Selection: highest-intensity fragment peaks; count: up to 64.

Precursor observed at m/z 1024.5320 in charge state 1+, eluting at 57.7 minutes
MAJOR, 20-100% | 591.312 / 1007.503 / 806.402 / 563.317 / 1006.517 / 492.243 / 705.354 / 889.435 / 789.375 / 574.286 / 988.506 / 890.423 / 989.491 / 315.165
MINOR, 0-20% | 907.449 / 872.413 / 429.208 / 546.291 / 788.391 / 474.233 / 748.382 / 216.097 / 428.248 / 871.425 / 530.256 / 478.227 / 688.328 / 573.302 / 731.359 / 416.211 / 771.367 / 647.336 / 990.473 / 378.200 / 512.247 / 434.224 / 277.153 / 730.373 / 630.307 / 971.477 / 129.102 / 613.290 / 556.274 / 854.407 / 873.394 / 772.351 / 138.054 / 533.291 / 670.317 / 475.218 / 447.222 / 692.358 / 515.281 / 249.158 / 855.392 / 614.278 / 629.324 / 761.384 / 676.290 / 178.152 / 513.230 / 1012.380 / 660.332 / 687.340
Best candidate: YLTNVNTTV, probability 0.99
Chemical formula: C45H73N11O16; Precursor error: +1.0 ppm; Explained intensity: 73%; Protein: Cohesin subunit SA-2 (STAG2, Q8N3U4); Location: 775-783; Observed mass: 1023.525 Da; Residues the ladder does not order: Y1-L2
Fragment matches:
int. TN	216.097
a2	249.158
b2	277.153
int. TNV	315.165
b3	378.200
y4-H2O	416.211
int. LTNV	428.248
int. TNVN	429.208
y4	434.224
b4-H2O	474.233
b4-NH3	475.218
b4	492.243
y5-H2O	515.281
y5	533.291
a5	563.317
b5-H2O	573.302
b5-NH3	574.286
b5	591.312
y6-H2O	629.324
y6-NH3	630.307
y6	647.336
b6-H2O	687.340
b6-NH3	688.328
b6	705.354
y7-H2O	730.373
y7-NH3	731.359
y7	748.382
b7-H2O	788.391
b7-NH3	789.375
b7	806.402
b8-H2O	889.435
b8-NH3	890.423
b8	907.449
p-H2O	1006.517
p-NH3	1007.503

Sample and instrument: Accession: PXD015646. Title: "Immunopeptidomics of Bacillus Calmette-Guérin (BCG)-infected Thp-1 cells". Experimental condition: organism: Homo sapiens infected with Mycobacterium bovis BCG; strain: THP-1; material: macrophage-like cells (PMA-differentiated); treatment: infection with BCG-GFP; extract: HLA class I-bound peptides (W6/32 immunoprecipitation); fraction: pooled even HPLC fractions. Proteolytic digestion was not part of the sample preparation. For these measurements the instrument was Orbitrap Fusion Lumos.